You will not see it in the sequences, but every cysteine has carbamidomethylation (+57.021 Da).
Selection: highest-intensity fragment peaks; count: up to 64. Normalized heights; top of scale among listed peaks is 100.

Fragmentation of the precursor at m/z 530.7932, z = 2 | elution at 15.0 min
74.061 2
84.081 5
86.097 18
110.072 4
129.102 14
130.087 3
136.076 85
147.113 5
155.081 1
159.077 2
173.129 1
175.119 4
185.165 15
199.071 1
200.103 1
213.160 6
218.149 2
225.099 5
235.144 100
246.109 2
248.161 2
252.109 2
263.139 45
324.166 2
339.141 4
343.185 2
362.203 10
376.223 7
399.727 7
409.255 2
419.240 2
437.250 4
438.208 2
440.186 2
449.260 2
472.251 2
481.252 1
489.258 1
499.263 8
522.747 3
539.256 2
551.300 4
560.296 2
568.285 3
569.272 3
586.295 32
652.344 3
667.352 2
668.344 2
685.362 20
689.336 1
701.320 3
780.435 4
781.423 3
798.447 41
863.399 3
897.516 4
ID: YVLVSHNTK 99%
Modifications: none; Chemical formula: C48H77N13O14; Monoisotopic mass: 1059.5713 Da; Precursor mass error: +0.5 ppm; Source protein: aspartate-semialdehyde dehydrogenase (asd, Q1D7W5); Protein positions: 333-341; Taxon: Myxococcus xanthus; Measured neutral mass: 1059.572 Da
Matched peaks:
74.061 2 immonium T
84.081 5 immonium K-NH3
86.097 18 immonium L/I
110.072 4 immonium H
129.102 14 y1-H2O
130.087 3 y1-NH3
136.076 85 immonium Y
147.113 5 y1
155.081 1 ?
159.077 2 ?
173.129 1 ?
175.119 4 ?
185.165 15 internal VL-CO
199.071 1 ?
200.103 1 ?
213.160 6 internal VL
218.149 2 ?
225.099 5 internal SH
235.144 100 a2
246.109 2 ?
248.161 2 y2
252.109 2 internal HN
263.139 45 b2
324.166 2 internal VSH
339.141 4 internal SHN
343.185 2 y6²⁺
362.203 10 y3
376.223 7 b3
399.727 7 y7²⁺
409.255 2 ?
419.240 2 ?
437.250 4 internal LVSH
438.208 2 internal VSHN
440.186 2 internal SHNT
449.260 2 y8²⁺
472.251 2 ?
481.252 1 y4-H2O
489.258 1 ?
499.263 8 y4
522.747 3 ?
539.256 2 ?
551.300 4 ?
560.296 2 ?
568.285 3 y5-H2O
569.272 3 y5-NH3
586.295 32 y5
652.344 3 ?
667.352 2 y6-H2O
668.344 2 ?
685.362 20 y6
689.336 1 ?
701.320 3 ?
780.435 4 y7-H2O
781.423 3 y7-NH3
798.447 41 y7
863.399 3 ?
897.516 4 y8

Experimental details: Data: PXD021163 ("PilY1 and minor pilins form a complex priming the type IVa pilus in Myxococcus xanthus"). The sample was sourced from Myxococcus xanthus DK 1622. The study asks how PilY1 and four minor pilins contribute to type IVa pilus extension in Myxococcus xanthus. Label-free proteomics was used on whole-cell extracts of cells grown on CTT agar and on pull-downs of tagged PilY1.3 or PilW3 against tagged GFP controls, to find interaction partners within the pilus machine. Sample conditions: strain: DK1622 derivative. Digest: trypsin. Spectra from Q Exactive.